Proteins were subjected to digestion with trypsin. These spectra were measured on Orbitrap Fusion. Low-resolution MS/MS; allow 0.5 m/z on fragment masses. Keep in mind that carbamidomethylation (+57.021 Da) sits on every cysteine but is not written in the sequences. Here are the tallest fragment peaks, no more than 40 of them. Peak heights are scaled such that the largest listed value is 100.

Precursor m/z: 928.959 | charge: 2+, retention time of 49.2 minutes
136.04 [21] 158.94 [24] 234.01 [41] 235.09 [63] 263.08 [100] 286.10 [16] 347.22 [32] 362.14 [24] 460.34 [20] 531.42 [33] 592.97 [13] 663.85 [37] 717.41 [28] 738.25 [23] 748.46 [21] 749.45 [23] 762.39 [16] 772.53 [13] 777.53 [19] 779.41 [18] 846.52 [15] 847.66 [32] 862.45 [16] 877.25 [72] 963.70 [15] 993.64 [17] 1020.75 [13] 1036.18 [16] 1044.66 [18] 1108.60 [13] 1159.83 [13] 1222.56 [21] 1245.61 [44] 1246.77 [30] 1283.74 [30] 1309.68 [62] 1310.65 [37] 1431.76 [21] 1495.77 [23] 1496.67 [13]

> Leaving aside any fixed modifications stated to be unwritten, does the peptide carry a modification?
Yes. Modification list: oxidation on M8.

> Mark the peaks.
234.01 = y2+; 347.22 = y3+; 460.34 = y4+; 531.42 = y5+; 717.41 = y7+; 846.52 = y8+; 993.64 = y9+; 1108.60 = y10+; 1222.56 = y11+; 1309.68 = y12+; 1495.77 = y13+; 748.46 = y13++; 847.66 = y15++; 263.08 = b2+; 362.14 = b3+; 749.45 = b6+; 235.09 = a2+; 158.94 = imm(W); 1310.65 = y12+ 13C; 1496.67 = y13+ 13C

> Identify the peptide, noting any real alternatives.
YVVWSNDM[Oxidation]ESVALLSK [0.99]